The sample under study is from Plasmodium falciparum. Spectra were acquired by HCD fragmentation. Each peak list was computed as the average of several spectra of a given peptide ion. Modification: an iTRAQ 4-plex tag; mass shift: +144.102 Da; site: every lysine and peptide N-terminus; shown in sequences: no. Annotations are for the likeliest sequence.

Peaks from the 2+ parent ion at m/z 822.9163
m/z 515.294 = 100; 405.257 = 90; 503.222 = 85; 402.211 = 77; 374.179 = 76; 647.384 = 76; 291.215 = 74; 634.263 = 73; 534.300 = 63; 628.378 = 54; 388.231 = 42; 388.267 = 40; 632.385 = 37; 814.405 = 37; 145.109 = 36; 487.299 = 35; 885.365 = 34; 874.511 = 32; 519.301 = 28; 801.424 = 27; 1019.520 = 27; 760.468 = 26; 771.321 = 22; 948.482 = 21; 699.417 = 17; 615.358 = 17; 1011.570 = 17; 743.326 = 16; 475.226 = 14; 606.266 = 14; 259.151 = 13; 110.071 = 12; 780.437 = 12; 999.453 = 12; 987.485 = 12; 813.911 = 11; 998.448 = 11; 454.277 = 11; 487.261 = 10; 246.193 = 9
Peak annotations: 291.215 y1+ +K | 405.257 y2+ +N | 534.300 y3+ +E | 647.384 y4+ +I | 760.468 y5+ +I | 874.511 y6+ +N | 1011.570 y7+ +H | 259.151 b1+ +N | 374.179 b2+ +D | 503.222 b3+ +E | 634.263 b4+ +M | 771.321 b5+ +H | 885.365 b6+ +N | 998.448 b7+ +I | 388.231 y2-NH3+ | 475.226 a3+ | 606.266 a4+ | 743.326 a5+ | 813.911 prec-H2O++ | 814.405 prec-NH3++ | 110.071 imm H | 145.109 tag ion | 999.453 b7+ isotope
Likeliest peptide: NDEMHNIIENK [99%]
PTMs: only the fixed ones; Order not shown by the fragments: none